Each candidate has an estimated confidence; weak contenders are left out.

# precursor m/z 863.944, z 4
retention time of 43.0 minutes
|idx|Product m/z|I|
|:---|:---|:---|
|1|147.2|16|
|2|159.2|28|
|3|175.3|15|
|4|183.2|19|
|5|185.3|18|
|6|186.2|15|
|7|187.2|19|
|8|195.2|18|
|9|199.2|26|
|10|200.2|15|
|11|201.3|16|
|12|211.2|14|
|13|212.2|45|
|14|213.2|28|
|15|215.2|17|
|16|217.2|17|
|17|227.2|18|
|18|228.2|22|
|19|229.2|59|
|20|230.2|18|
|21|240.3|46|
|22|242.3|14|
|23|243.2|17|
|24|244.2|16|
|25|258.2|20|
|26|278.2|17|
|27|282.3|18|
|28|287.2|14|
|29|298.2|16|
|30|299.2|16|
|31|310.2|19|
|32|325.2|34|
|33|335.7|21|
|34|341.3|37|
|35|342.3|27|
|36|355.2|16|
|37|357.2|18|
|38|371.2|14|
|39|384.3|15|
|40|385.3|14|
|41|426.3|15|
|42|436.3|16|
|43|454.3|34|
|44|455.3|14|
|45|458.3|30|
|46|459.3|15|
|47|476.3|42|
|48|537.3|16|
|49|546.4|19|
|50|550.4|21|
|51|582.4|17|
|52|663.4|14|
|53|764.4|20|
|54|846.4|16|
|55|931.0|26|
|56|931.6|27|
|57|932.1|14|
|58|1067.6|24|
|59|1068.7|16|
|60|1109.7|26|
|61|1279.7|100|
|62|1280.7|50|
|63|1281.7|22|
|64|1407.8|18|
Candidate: ASVPPPPSPPPPTSGLLPNLEKPDSSETLNSSSR
How sure: high, 90%
Modified residues: none
Formula: C150H242N40O53
Calculated mass: 3451.7471 Da
Protein's organism: Apis mellifera
Cleavage: one end was not made by the enzyme
Peaks accounted for: 159.2 -> b2 | 175.3 -> y1 | 240.3 -> b3-18 | 258.2 -> b3 | 355.2 -> b4 | 436.3 -> y4 | 550.4 -> y5 | 663.4 -> y6 | 764.4 -> y7 | 931.0 -> y17^2 | 1067.6 -> y10 | 1068.7 -> y10 iso1 | 1279.7 -> y12 | 1280.7 -> y12 iso1 | 1407.8 -> y13

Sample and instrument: Source species: Apis mellifera. Sample conditions: material: hemocytes; extract: cell-surface tryptic shaving peptides. The sample was digested using trypsin. The instrument in this experiment was Orbitrap Exploris 240; ions were fragmented by HCD. Fragment tolerance: 0.5 m/z.